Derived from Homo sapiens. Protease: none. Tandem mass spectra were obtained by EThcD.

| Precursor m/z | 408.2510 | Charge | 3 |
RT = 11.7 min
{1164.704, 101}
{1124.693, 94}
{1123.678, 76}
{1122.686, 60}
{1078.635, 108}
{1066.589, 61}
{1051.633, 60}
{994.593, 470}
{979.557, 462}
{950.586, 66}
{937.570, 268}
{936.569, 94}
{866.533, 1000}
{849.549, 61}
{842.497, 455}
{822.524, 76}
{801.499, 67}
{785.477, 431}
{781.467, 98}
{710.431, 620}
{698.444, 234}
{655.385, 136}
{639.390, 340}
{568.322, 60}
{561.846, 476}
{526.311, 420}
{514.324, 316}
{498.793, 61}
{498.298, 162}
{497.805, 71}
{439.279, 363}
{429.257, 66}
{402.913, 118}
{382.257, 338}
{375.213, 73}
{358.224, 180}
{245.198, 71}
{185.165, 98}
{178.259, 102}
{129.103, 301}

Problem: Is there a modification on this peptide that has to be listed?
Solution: No, nothing to report.

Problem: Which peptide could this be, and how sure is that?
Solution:
1. KVHGSLARAGKV (very high, 99%)

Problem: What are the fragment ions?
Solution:
  245.198 c2
  358.224 z4
  382.257 c3
  439.279 c4
  497.805 c10 2+
  498.298 y10 2+
  514.324 z5
  526.311 c5
  561.846 c11 2+
  639.390 c6
  698.444 z7
  710.431 c7
  785.477 z8
  801.499 y8
  842.497 z9
  866.533 c8
  936.569 c9-H
  937.570 c9
  979.557 z10
  994.593 c10
  1078.635 z11
  1122.686 c11

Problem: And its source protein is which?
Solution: Ubiquitin-like FUBI-ribosomal protein eS30 fusion protein (FAU, P62861), residues 75 to 86.

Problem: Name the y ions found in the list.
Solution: y8 and y10.